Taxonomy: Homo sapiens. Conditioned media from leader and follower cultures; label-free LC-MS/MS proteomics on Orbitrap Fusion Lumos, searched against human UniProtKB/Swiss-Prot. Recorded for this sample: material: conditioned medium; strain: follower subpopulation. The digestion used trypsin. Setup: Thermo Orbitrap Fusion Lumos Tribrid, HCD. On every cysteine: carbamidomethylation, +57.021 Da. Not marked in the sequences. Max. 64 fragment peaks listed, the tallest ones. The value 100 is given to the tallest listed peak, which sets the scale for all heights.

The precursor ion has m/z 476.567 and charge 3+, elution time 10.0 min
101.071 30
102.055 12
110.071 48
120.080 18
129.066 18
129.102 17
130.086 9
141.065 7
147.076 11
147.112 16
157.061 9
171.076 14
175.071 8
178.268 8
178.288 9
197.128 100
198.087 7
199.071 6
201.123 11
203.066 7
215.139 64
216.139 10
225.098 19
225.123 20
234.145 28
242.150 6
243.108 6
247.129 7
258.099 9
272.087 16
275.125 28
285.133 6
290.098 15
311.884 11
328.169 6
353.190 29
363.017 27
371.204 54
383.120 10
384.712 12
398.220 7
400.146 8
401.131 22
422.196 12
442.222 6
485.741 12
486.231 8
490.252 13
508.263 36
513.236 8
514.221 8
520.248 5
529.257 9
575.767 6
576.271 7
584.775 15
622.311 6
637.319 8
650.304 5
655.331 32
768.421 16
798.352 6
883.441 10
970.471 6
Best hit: ELQSSDLFHHSK
Assignment confidence: confident, 99%
Lower-ranked matches: nothing close
Modifications: none
Molecular formula: C62H94N18O21
Theoretical neutral mass: 1426.6841 Da
From protein: Procollagen-lysine,2-oxoglutarate 5-dioxygenase 1 (PLOD1, Q02809)
Location: 465-476
Cleavage: one end was not made by the enzyme
Residues the ladder does not order: E1-S4
Ions assigned:
147.112  y(1)
234.145  y(2)
371.204  y(3)
508.263  y(4)
655.331  y(5)
328.169  y(5) 2+
768.421  y(6)
384.712  y(6) 2+
883.441  y(7)
442.222  y(7) 2+
970.471  y(8)
485.741  y(8) 2+
129.102  y(1)-H2O
130.086  y(1)-NH3
353.190  y(3)-H2O
490.252  y(4)-H2O
637.319  y(5)-H2O
584.775  y(10)-NH3 2+
225.123  b(2)-H2O
520.248  b(9)-H2O 2+
102.055  a(1)
215.139  a(2)
147.076  internal SS-CO
157.061  internal SS-H2O
175.071  internal SS
203.066  internal SD
225.098  internal HS
242.150  internal LQ
247.129  internal HH-CO
272.087  internal SSD-H2O
275.125  internal HH
285.133  internal FH
290.098  internal SSD
398.220  internal LFH
422.196  internal FHH
101.071  imm(Q)
110.071  imm(H)
120.080  imm(F)